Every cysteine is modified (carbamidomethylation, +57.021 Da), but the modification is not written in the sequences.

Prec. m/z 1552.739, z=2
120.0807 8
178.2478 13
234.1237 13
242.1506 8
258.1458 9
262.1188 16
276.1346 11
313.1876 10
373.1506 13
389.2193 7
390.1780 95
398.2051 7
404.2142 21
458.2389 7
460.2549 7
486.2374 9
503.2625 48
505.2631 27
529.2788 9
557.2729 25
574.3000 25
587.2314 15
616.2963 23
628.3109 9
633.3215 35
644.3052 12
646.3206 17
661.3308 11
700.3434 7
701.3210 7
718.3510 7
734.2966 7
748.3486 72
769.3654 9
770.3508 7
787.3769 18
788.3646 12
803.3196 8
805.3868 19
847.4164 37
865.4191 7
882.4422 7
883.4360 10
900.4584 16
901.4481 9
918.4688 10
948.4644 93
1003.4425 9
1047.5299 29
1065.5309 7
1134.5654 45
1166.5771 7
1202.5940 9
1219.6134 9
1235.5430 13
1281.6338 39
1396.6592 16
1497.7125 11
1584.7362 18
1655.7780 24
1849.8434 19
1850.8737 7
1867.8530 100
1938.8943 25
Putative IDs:
  NFQLASGSLFTAPDASTDFSVTVDQTGAEK, confident, 99%
Calculated mass: 3103.4622 Da | Explained intensity: 88% | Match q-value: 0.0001 | Neutral mass: 3103.463 Da | Residues whose order the peaks leave open: N1-F2, P13-D14, G27-K30
Interpreted peaks: imm F 120.0807; a2 234.1237; int QL 242.1506; y2-18 258.1458; b2 262.1188; int FQ 276.1346; int QLA 313.1876; b3-17 373.1506; int FQL 389.2193; b3 390.1780; y4 404.2142; int FQLA 460.2549; b4-17 486.2374; b4 503.2625; y5 505.2631; b5-17 557.2729; b5 574.3000; int PDASTD 587.2314; y6-17 616.2963; y6 633.3215; b6-17 644.3052; b6 661.3308; b7-18 700.3434; b7-17 701.3210; b7 718.3510; y7 748.3486; b8-18 787.3769; b8-17 788.3646; b8 805.3868; y8 847.4164; b9-18 900.4584; b9-17 901.4481; b9 918.4688; y9 948.4644; y10 1047.5299; b10 1065.5309; y11 1134.5654; b11 1166.5771; b12-18 1219.6134; y12 1281.6338; y13 1396.6592; y14 1497.7125; y15 1584.7362; y16 1655.7780; y18-18 1849.8434; y18 1867.8530; y19 1938.8943

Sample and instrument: This sample is of Prevotella intermedia ATCC 25611 = DSM 20706 origin. Experimental condition: strain: ATCC 25611. Protease for the digest: trypsin. Spectrometer: Orbitrap Fusion Lumos.